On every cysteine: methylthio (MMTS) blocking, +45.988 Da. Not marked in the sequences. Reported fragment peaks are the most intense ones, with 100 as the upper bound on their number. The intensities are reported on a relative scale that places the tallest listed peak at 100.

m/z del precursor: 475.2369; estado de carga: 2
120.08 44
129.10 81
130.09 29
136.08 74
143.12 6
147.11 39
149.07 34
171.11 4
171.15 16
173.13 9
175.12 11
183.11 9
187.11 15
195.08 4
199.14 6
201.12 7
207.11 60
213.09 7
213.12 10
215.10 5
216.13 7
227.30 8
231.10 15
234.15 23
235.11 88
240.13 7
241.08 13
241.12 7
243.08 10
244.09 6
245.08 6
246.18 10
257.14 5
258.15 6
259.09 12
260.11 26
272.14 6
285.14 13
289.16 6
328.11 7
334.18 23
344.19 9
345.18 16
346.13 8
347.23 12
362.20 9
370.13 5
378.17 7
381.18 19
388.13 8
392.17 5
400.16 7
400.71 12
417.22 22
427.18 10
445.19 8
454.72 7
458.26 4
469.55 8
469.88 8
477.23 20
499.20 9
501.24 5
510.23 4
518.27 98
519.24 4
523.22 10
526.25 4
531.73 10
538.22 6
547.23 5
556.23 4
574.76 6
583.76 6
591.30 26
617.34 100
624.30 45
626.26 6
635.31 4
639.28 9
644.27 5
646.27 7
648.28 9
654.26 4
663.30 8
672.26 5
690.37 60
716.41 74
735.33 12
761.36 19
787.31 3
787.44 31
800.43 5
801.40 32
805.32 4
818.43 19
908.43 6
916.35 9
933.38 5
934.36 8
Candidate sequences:
1) MQVDETVK [0.98]
Chemical formula: C39H68N10O15S | Calculated mass: 948.4586 Da | Precursor mass error: +0.6 ppm | Explained intensity: 22% | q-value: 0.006
Assignments: 129.10 [y1-18], 130.09 [y1-17], 147.11 [y1], 243.08 [b2-17], 246.18 [y2], 260.11 [b2], 347.23 [y3], 400.71 [y7-18^2+], 458.26 [y4-18], 591.30 [y5], 690.37 [y6], 801.40 [y7-17], 818.43 [y7]

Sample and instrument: The material is from Arabidopsis thaliana. The sample: strain: Col-0; material: seedlings, 7-day-old; extract: streptavidin pull-down of biotinylated proteins, on-bead trypsin digest. The proteins were cleaved with trypsin. The measurements used Orbitrap Exploris 480 as the mass spectrometer and HCD for fragmentation.